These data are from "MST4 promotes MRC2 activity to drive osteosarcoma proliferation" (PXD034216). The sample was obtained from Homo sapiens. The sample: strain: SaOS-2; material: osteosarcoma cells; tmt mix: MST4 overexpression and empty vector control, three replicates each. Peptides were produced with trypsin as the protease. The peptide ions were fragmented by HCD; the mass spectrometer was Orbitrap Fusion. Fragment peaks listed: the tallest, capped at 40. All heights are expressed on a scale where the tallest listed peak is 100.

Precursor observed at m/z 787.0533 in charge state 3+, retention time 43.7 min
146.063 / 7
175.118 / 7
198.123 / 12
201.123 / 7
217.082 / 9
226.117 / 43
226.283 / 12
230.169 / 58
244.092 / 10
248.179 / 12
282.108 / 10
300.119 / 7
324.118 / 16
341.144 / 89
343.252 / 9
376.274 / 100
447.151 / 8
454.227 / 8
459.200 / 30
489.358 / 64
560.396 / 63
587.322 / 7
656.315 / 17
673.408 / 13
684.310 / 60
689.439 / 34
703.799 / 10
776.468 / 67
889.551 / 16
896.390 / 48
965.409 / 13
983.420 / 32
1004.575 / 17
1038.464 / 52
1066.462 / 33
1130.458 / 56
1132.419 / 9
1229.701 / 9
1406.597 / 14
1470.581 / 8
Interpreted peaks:
y1+: 376.274
y2+: 489.358
y3+: 560.396
y4+: 689.439
y5+: 776.468
y6+: 889.551
y7+: 1004.575
b3+: 459.200
b5+: 684.310
b7+: 896.390
b8+: 983.420
b9+: 1130.458
b12+: 1470.581
b8-H2O+: 965.409
b9-CH4SO+: 1066.462
b12-CH4SO+: 1406.597
a1+: 146.063
a5+: 656.315
internal PQ-CO: 198.123
internal LS: 201.123
internal SE: 217.082
internal PQ: 226.117
internal QD: 244.092
internal PDS-H2O: 282.108
internal PDS: 300.119
internal QPD: 341.144
internal PDSM(ox): 447.151
internal PQDL: 454.227
intact tag: 230.169
Sequences that fit: {"(ac)-MERPQPDSM(ox)PQDLSEALK(tmt)": "high"}
Mods: acetylation on the N-terminus, oxidation on M9 and a TMT 6/10/11-plex tag on K18
Elemental formula: C96[13C]4H164N25[15N]O35S2
Calculated mass: 2358.1398 Da
Precursor error: -0.7 ppm
Share of listed intensity explained: 86%
Bond coverage: 12 of 17
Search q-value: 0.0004
Protein match: Heme oxygenase 1 (HMOX1, P09601)
Taxon: Homo sapiens
Precursor neutral mass: 2358.138 Da